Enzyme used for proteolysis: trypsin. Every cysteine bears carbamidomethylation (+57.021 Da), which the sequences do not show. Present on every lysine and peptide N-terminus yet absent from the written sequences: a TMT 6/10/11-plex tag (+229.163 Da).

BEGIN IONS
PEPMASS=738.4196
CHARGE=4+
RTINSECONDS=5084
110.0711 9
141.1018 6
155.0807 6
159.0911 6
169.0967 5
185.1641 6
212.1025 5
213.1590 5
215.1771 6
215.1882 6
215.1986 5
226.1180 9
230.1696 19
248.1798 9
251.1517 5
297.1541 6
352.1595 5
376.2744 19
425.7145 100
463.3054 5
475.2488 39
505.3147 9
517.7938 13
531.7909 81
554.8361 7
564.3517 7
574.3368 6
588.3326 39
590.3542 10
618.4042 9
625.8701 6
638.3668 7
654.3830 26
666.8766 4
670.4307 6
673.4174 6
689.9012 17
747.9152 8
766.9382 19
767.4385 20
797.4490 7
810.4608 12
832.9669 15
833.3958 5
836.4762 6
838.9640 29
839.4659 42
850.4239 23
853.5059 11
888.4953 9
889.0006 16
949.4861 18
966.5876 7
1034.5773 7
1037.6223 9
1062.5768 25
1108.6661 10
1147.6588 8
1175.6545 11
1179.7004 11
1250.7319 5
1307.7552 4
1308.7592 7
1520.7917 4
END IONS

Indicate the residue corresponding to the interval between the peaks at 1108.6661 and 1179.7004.
The interval measures 71.0343 and matches alanine (A), residue mass 71.0371.

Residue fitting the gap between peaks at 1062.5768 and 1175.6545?
The observed gap, 113.0777, agrees with the residue mass of leucine or isoleucine (L/I), 113.0841.

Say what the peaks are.
376.2744	y1 +K
853.5059	y5
966.5876	y6 +I
1037.6223	y7 +A
1108.6661	y8 +A
554.8361	y8^2
1179.7004	y9 +A
590.3542	y9^2
1250.7319	y10 +A
625.8701	y10^2
1307.7552	y11 +G
654.3830	y11^2
689.9012	y12^2 +A
766.9382	y14^2 +GP
810.4608	y15^2 +S
838.9640	y16^2 +G
888.4953	y17^2 +V
251.1517	b2^2 +RD
850.4239	b5 +AYD
425.7145	b5^2
949.4861	b6 +V
475.2488	b6^2
1062.5768	b7 +L
531.7909	b7^2
1175.6545	b8 +I
588.3326	b8^2
673.4174	y4-NH3
836.4762	y5-NH3
833.3958	b5-NH3
1034.5773	a7
1147.6588	a8
141.1018	PA-CO internal
155.0807	GP internal
169.0967	PA internal
185.1641	VL-CO internal
213.1590	VL internal
226.1180	GPA internal
297.1541	PAGA internal
230.1696	tag ion
767.4385	y14^2 iso1
839.4659	y16^2 iso1
889.0006	y17^2 iso1
1308.7592	y11 iso1

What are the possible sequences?
RDAYDVLIVGSGPAGAAAAIYSARK - secure

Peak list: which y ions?
y1, y5, y6, y7, y8, y9, y10, y11, y12, y14, y15, y16 and y17.